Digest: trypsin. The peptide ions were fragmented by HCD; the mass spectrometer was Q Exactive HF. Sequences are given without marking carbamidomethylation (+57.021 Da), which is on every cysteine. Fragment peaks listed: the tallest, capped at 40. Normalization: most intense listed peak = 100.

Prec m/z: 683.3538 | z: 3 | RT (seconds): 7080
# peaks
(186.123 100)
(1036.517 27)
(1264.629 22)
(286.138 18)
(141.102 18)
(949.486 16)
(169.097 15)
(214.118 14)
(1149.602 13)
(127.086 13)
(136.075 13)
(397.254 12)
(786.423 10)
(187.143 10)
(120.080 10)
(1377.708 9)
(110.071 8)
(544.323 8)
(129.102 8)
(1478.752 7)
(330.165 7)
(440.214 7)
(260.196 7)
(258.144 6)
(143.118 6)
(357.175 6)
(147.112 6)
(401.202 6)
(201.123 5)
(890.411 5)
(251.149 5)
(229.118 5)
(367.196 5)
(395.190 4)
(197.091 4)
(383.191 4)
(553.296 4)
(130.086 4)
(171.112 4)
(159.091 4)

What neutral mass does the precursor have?
Taking the proton mass 1.00728 off the m/z and then multiplying by 3 gives 2047.040 Da.

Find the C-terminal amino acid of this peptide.
That is lysine (K).

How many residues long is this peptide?
It has 18 residues.

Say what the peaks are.
mz,ion
147.11,y1 +K
260.20,y2 +L
397.25,y3 +H
544.32,y4 +F
786.42,y6 +NQ
949.49,y7 +Y
1036.52,y8 +S
1149.60,y9 +L
1264.63,y10 +D
1377.71,y11 +L
1478.75,y12 +T
214.12,b2 +NV
129.10,y1-H2O
130.09,y1-NH3
197.09,b2-NH3
186.12,a2
143.12,int. GL-CO
171.11,int. GL
201.12,int. LS
229.12,int. LD
251.15,int. HL
286.14,int. DGL
330.17,int. TLD
357.18,int. DGLA
401.20,int. ATLD
110.07,Imm-H
120.08,Imm-F
136.08,Imm-Y

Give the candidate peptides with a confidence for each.
1. NVDGLATLDLSYNQFHLK	99%

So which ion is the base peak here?
m/z 186.123 corresponds to a2, i.e. the first 2 residues (NV), charge 1+, minus CO.

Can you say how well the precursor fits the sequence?
The expected m/z is 683.3531, making the error +1.0 ppm.

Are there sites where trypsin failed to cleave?
Missed cleavages: none.

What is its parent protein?
Leucine-rich repeat (LRR) family protein (At1g33600, Q9FW48, Arabidopsis thaliana), residues 316 to 333; number of other genes with the same peptide: 4.